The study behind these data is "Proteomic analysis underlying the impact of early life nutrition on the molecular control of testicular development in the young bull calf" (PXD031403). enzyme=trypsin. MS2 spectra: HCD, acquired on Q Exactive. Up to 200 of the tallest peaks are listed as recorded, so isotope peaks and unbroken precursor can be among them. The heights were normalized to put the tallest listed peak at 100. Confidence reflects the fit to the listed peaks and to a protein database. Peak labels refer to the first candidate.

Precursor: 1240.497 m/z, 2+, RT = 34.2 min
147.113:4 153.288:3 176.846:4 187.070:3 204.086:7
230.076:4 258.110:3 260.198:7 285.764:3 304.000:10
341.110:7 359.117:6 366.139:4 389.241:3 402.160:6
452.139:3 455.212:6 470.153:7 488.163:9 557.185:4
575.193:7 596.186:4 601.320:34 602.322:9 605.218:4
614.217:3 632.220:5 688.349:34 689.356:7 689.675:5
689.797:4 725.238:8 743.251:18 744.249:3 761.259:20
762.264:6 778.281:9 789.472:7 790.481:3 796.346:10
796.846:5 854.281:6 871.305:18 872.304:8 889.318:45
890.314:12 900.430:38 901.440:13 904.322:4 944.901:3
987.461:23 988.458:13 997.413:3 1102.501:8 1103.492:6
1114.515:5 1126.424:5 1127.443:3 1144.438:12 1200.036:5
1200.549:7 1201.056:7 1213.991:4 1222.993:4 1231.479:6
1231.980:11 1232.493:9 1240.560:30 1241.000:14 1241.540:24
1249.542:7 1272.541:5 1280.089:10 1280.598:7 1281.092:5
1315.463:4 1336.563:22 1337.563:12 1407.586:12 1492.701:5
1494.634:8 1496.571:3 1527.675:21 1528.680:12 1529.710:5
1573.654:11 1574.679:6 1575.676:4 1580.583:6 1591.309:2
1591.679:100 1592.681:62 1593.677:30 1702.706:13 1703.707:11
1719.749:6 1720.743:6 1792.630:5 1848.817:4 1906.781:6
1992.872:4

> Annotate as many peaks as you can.
147.113 y1 +K, 260.198 y2 +L, 389.241 y3 +E, 601.320 y5 +PD, 688.349 y6 +S, 900.430 y8 +PD, 987.461 y9 +S, 1102.501 y10 +D, 1249.542 y11 +M(ox), 1336.563 y12 +S, 1407.586 y13 +A, 1494.634 y14 +S, 1591.679 y15 +P, 796.346 y15²⁺, 1719.749 y16 +Q, 1848.817 y17 +E, 1992.872 y19 +SG, 230.076 b3 +GGD, 359.117 b4 +E, 488.163 b5 +E, 575.193 b6 +S, 632.220 b7 +G, 761.259 b8 +E, 889.318 b9 +Q, 1144.438 b12 +PSA, 1231.479 b13 +S, 1580.583 b16 +M(ox)DS, 1792.630 b18 +PD, 1527.675 y15-CH4SO, 1573.654 y15-H2O, 1574.679 y15-NH3, 1702.706 y16-NH3, 944.901 y18-NH3²⁺, 341.110 b4-H2O, 470.153 b5-H2O, 557.185 b6-H2O, 614.217 b7-H2O, 743.251 b8-H2O, 871.305 b9-H2O, 1126.424 b12-H2O, 1231.980 precursor-NH3²⁺, 187.070 internal GE, 258.110 internal EQ, 402.160 internal SGEQ, 455.212 internal PDEL, 602.322 y5+i, 689.356 y6+i, 744.249 b8-H2O+i, 762.264 b8+i, 796.846 y15²⁺+i, 872.304 b9-H2O+i, 890.314 b9+i, 901.440 y8+i, 988.458 y9+i, 1337.563 y12+i, 1528.680 y15-CH4SO+i, 1575.676 y15-NH3+i, 1592.681 y15+i, 1593.677 y15+2i, 1703.707 y16-NH3+i, 1720.743 y16+i

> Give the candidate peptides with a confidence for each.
{"GGDEESGEQPSASM(ox)DSPDSPDELK": "99%"}

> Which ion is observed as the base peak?
m/z 1591.679 = y15; the last 15 residues (PSASMDSPDSPDELK), charge 1+.

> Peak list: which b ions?
b3, b4, b5, b6, b7, b8, b9, b12, b13, b16 and b18.

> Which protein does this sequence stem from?
A-kinase anchoring protein 12 (AKAP12, A0A3Q1MSB2), residues 511 to 534.